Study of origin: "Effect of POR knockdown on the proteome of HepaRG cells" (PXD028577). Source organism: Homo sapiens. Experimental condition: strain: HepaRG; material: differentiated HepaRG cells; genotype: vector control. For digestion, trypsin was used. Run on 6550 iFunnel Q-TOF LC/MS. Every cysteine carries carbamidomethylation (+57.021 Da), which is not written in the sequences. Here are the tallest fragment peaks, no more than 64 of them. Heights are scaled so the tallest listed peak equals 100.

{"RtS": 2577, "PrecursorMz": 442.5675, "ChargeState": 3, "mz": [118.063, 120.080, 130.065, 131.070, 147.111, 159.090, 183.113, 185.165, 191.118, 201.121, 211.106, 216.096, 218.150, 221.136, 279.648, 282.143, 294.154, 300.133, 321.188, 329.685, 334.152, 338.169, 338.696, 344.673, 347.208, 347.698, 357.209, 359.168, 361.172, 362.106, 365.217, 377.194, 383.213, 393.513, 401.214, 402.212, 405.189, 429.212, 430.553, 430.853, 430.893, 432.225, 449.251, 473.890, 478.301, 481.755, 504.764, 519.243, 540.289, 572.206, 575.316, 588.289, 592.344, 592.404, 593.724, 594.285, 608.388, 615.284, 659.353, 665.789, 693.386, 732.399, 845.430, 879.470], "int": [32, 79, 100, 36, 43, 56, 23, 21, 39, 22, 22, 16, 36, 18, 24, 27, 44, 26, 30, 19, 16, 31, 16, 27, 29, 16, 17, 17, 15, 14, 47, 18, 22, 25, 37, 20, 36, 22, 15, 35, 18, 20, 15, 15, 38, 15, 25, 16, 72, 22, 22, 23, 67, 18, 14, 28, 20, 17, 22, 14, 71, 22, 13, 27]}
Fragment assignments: y(1) at 147.111; y(2) at 218.150; y(3) at 365.217; y(3)++ at 183.113; y(4) at 478.301; y(5) at 592.344; y(6) at 693.386; y(7) at 879.470; y(3)-H2O at 347.208; y(5)-NH3 at 575.316; y(8)-H2O++ at 504.764; y(9)-H2O++ at 540.289; b(2)-H2O at 211.106; b(3)-H2O at 282.143; b(4)-H2O at 429.212; a(2) at 201.121; internal AFW at 405.189; imm F at 120.080; imm W at 159.090
Interpretation: EVAFWTNLFAK (confidence 0.99)
Theoretical neutral mass: 1324.6816 Da; Explained intensity: 42%; Backbone bonds with an ion: 7 of 10; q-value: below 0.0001; Source protein: Liver carboxylesterase 1 (CES1, P23141); Precursor neutral mass: 1324.681 Da; Residues the ladder does not order: E1-F4